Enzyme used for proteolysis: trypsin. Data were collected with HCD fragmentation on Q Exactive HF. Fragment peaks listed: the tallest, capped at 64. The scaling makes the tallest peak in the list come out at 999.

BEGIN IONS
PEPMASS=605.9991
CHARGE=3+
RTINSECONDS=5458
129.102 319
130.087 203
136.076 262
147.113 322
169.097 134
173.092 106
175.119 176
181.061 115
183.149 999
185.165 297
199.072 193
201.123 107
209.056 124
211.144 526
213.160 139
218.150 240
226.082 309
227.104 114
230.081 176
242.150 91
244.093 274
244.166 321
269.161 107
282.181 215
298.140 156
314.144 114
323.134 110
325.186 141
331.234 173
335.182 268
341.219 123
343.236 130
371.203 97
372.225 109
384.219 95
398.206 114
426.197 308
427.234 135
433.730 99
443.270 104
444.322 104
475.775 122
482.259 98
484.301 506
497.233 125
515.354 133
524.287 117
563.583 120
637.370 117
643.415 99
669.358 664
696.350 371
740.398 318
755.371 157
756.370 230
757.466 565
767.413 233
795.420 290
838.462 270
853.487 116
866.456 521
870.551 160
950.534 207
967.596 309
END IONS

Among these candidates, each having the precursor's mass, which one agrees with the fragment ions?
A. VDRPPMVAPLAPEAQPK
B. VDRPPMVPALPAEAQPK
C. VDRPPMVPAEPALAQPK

The answer is VDRPPMVAPLAPEAQPK, option A. Counting the matched b and y ions gives 15 for A, 10 for B and 9 for C.

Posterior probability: 0.99
Peak annotations: y6+ at 669.358; b8+ at 866.456; b6+ at 696.350; y1+ at 147.113; y2+ at 244.166; y1-H2O+ at 129.102; y7+ at 740.398; internal PEAQ at 426.197; b7+ at 795.420; a8+ at 838.462; y6++ at 335.182; internal APL at 282.181; y9+ at 950.534; y1-NH3+ at 130.087; internal APE at 298.140; y9++ at 475.775; y8+ at 853.487; y3+ at 372.225; b8++ at 433.730; b9++ at 482.259; b3+ at 371.203